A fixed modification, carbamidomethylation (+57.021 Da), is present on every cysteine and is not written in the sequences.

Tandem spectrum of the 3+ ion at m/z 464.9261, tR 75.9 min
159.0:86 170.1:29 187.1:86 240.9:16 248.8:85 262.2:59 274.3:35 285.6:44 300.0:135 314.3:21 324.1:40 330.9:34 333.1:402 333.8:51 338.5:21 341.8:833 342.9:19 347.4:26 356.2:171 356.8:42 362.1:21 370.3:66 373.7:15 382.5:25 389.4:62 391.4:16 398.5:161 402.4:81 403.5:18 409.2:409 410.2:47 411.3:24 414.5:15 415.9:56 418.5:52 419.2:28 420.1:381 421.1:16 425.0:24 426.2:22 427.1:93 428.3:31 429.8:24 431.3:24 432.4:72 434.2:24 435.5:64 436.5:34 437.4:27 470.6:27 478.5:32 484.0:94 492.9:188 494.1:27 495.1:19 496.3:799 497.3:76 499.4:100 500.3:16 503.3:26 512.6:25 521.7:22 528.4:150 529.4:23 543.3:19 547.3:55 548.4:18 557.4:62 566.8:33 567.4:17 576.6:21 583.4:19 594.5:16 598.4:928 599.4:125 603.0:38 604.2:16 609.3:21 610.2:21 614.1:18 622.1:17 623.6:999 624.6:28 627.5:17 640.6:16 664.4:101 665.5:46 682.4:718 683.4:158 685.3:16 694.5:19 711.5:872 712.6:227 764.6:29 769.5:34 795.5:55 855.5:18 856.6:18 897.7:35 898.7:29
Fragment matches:
m/z 262.2: y2 +SR
m/z 409.2: y3 +F
m/z 496.3: y4 +S
m/z 248.8: y4 2+
m/z 682.4: y5 +W
m/z 341.8: y5 2+
m/z 795.5: y6 +I
m/z 398.5: y6 2+
m/z 370.3: b3 +KIQ
m/z 499.4: b4 +E
m/z 598.4: b5 +V
m/z 300.0: b5 2+
m/z 711.5: b6 +I
m/z 356.2: b6 2+
m/z 492.9: b8 2+ +WS
m/z 664.4: y5-H2O
m/z 484.0: b8-H2O 2+
m/z 159.0: imm W
m/z 410.2: y3 13C
m/z 497.3: y4 13C
m/z 500.3: b4 13C
m/z 599.4: b5 13C
m/z 665.5: y5-H2O 13C
m/z 683.4: y5 13C
m/z 712.6: b6 13C
Rank 1: KIQEVIWSFSR [99%]
Mods: none
Monoisotopic mass: 1391.7561 Da
Share of listed intensity explained: 61%
Bonds covered: 7 of 10
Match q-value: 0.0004
Source protein: P110 membrane protein (p110, Q600G1)
Protein positions: 456-466
Protein's organism: Mesomycoplasma hyopneumoniae
Precursor neutral mass: 1391.756 Da
Residues whose order the peaks leave open: K1-Q3, S10-R11

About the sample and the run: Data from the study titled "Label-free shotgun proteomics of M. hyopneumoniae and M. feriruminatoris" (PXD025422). Species in the dataset: Mesomycoplasma hyopneumoniae 232 and Mycoplasma feriruminatoris. Conditions of this sample: strain: 232; material: cells; medium: Hayflick medium without glucose with 0.5% sodium pyruvate; time: 48 h growth. Digested with trypsin. The peptide ions were fragmented by CID; the mass spectrometer was LTQ Orbitrap Velos. Fragment m/z values are accurate only to about 0.5.